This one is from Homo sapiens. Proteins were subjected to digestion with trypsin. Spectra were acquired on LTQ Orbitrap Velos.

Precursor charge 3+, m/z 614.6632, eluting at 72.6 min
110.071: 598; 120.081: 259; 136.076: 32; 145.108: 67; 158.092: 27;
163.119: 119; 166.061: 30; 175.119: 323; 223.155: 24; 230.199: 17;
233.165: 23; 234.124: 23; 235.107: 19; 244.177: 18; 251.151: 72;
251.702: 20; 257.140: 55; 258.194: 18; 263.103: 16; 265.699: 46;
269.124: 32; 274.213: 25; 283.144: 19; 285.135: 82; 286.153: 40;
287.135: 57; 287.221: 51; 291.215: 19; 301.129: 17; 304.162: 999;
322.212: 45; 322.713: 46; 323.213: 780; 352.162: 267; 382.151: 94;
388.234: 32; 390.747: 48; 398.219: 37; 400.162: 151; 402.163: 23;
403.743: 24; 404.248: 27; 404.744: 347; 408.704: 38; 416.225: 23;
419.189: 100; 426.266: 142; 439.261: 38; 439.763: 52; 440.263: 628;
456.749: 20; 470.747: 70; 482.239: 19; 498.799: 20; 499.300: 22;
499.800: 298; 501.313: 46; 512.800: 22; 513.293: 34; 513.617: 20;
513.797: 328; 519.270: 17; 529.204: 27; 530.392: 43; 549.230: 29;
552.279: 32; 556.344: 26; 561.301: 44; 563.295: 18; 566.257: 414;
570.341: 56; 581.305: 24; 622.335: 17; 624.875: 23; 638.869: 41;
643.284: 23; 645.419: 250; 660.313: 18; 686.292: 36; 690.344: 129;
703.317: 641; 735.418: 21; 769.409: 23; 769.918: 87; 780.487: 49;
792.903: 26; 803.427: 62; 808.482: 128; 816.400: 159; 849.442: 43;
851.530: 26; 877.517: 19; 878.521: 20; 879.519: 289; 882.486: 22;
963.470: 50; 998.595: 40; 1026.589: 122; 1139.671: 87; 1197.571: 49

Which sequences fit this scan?
(+144.10)-LK(+144.10)DYAFIHFDER - confident, 99%

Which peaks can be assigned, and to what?
110.071 is imm. H; 120.081 is imm. F; 136.076 is imm. Y; 145.108 is tag ion; 158.092 is y1-NH3; 175.119 is y1; 223.155 is IH-CO internal; 230.199 is a1; 235.107 is YA internal; 251.151 is IH internal; 257.140 is HF-CO internal; 258.194 is b1; 263.103 is FD internal; 265.699 is b2++; 285.135 is HF internal; 286.153 is y2-H2O; 287.135 is y2-NH3; 304.162 is y2; 323.213 is b3++; 352.162 is y5++; 388.234 is K(+144.10)D internal; 398.219 is FIH internal; 400.162 is HFD internal; 402.163 is y3-NH3; 404.744 is b4++; 408.704 is y6++; 419.189 is y3; 440.263 is b5++; 482.239 is y7++; 513.797 is b6++; 529.204 is HFDE internal; 530.392 is b2; 549.230 is y4-NH3; 566.257 is y4; 570.341 is b7++; 622.335 is K(+144.10)DYA internal; 638.869 is b8++; 645.419 is b3; 686.292 is y5-NH3; 703.317 is y5; 769.918 is b10++; 780.487 is a4; 792.903 is y11++; 808.482 is b4; 816.400 is y6; 851.530 is a5; 879.519 is b5; 963.470 is y7; 998.595 is a6; 1026.589 is b6; 1139.671 is b7; 1197.571 is y9